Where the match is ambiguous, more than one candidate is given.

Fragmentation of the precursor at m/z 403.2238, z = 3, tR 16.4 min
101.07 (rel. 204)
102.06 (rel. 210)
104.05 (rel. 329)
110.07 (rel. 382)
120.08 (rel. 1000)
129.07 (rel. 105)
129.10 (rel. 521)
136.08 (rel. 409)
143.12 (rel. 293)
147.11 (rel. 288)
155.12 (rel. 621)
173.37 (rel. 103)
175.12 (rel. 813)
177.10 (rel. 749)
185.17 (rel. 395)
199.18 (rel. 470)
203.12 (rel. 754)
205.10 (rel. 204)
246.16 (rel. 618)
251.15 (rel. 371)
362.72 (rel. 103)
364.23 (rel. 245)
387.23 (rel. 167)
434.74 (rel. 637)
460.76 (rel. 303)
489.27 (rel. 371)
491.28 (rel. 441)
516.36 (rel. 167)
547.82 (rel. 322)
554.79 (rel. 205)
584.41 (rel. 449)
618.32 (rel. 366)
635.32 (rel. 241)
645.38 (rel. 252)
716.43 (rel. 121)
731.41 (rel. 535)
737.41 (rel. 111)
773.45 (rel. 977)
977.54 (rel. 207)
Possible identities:
  VMGFGAEIQKK - very high, 99%
PTMs: none | Intensity explained: 39% | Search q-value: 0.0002 | From protein: ATP-dependent Clp protease ATP-binding subunit ClpX (clpX, A0A8S0WKL2) | Species: Acididesulfobacillus acetoxydans | Precursor neutral mass: 1206.650 Da | Order not shown by the fragments: A6-E7, I8-K10
Peaks accounted for: [(147.11, "y1"), (516.36, "y4"), (716.43, "y6"), (773.45, "y7"), (387.23, "y7++"), (460.76, "y8++"), (977.54, "y9"), (489.27, "y9++"), (554.79, "y10++"), (129.10, "y1-H2O"), (203.12, "a2"), (101.07, "Q immonium"), (102.06, "E immonium"), (104.05, "M immonium"), (120.08, "F immonium")]

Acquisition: The sample is from Acididesulfobacillus acetoxydans. Sample details: strain: DSM 29876; material: cells; medium: anoxic basal medium with glycerol and yeast extract; time: mid-exponential phase; treatment: nitrate as electron acceptor (20 mM nitrate). Proteolysis: trypsin. Fragmentation by HCD; spectra measured on Orbitrap Exploris 480.